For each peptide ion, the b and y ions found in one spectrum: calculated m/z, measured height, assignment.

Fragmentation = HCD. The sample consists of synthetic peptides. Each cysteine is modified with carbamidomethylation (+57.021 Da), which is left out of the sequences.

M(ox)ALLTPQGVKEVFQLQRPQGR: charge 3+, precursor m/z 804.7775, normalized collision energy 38
175.119 32 "y1"
219.080 91 "b2"
332.164 100 "b3"
457.252 32 "y4"
614.849 5 "y10(2+)"
679.370 6 "y11(2+)"
743.418 12 "y12(2+)"
792.952 5 "y13(2+)"
821.463 18 "y14(2+)"
885.492 10 "y15(2+)"
934.018 67 "y16(2+)"
984.542 20 "y17(2+)"
1041.084 20 "y18(2+)"

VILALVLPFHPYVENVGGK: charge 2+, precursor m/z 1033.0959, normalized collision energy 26
147.113 2 "y1"
204.134 3 "y2"
213.160 7 "b2"
261.156 12 "y3"
326.244 10 "b3"
360.224 3 "y4"
397.281 36 "b4"
474.267 5 "y5"
510.365 50 "b5"
603.310 5 "y6"
609.433 84 "b6"
672.341 9 "y12(2+)"
702.378 3 "y7"
722.517 33 "b7"
728.883 13 "y13(2+)"
778.417 8 "y14(2+)"
819.570 1 "b8"
834.959 8 "y15(2+)"
865.441 1 "y8"
870.478 10 "y16(2+)"
903.022 1 "b16(2+)"
927.020 15 "y17(2+)"
931.532 1 "b17(2+)"
960.043 1 "b18(2+)"
962.494 25 "y9"
966.639 1 "b9"
983.562 2 "y18(2+)"
1099.553 9 "y10"
1103.698 11 "b10"
1246.621 3 "y11"
1343.674 100 "y12"
1363.814 1 "b12"
1456.758 25 "y13"
1555.827 9 "y14"
1591.925 1 "b14"
1668.911 2 "y15"
1739.948 1 "y16"
1805.036 2 "b16"

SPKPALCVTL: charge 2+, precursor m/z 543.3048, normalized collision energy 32
132.102 33 "y1"
185.092 10 "b2"
233.150 100 "y2"
241.142 1 "b5(2+)"
297.684 5 "b6(2+)"
313.187 16 "b3"
377.699 31 "b7(2+)"
427.234 5 "b8(2+)"
477.758 26 "b9(2+)"
481.277 12 "b5"
492.249 2 "y4"
594.361 62 "b6"
754.392 92 "b7"
773.423 3 "y7"
853.460 71 "b8"
901.518 2 "y8"
954.508 11 "b9"

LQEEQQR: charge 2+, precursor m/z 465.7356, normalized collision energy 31
175.119 7 "y1"
242.150 24 "b2"
303.178 6 "y2"
371.193 2 "b3"
409.194 2 "y6(2+)"
431.236 8 "y3"
560.279 20 "y4"
689.321 100 "y5"
817.380 15 "y6"

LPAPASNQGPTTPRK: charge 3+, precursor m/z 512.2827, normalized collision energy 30
147.113 9 "y1"
211.144 20 "b2"
282.181 14 "b3"
350.211 15 "y6(2+)"
378.722 7 "y7(2+)"
400.267 9 "y3"
450.271 5 "b5"
501.314 4 "y4"
543.289 5 "y10(2+)"
578.807 9 "y11(2+)"
602.362 7 "y5"
627.333 100 "y12(2+)"
651.346 4 "b7"
662.852 38 "y13(2+)"
699.415 26 "y6"
711.378 20 "y14(2+)"
756.436 21 "y7"
836.426 4 "b9"

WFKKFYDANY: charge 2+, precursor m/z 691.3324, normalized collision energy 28
182.081 56 "y1"
296.124 72 "y2"
334.155 51 "b2"
367.161 17 "y3"
450.742 5 "b6(2+)"
462.250 8 "b3"
482.188 8 "y4"
508.255 22 "b7(2+)"
524.759 8 "y8(2+)"
543.774 28 "b8(2+)"
590.345 10 "b4"
598.293 21 "y9(2+)"
600.795 100 "b9(2+)"
645.251 8 "y5"
737.413 27 "b5"
792.320 6 "y6"
900.477 40 "b6"
920.415 40 "y7"
1015.504 49 "b7"
1048.510 98 "y8"
1086.541 74 "b8"
1195.578 35 "y9"
1200.584 22 "b9"

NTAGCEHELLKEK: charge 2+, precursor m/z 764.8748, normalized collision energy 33
147.113 31 "y1"
216.098 100 "b2"
276.155 65 "y2"
287.135 14 "b3"
344.156 11 "b4"
404.250 56 "y3"
448.764 5 "y7(2+)"
517.334 32 "y4"
593.300 20 "y9(2+)"
621.811 43 "y10(2+)"
630.419 25 "y5"
657.330 99 "y11(2+)"
691.822 24 "b12(2+)"
707.853 53 "y12(2+)"
759.461 26 "y6"
770.289 19 "b7"
896.520 42 "y7"
899.331 35 "b8"
1012.415 43 "b9"
1025.563 25 "y8"
1125.499 50 "b10"
1185.593 21 "y9"
1242.615 76 "y10"
1253.594 12 "b11"
1313.652 57 "y11"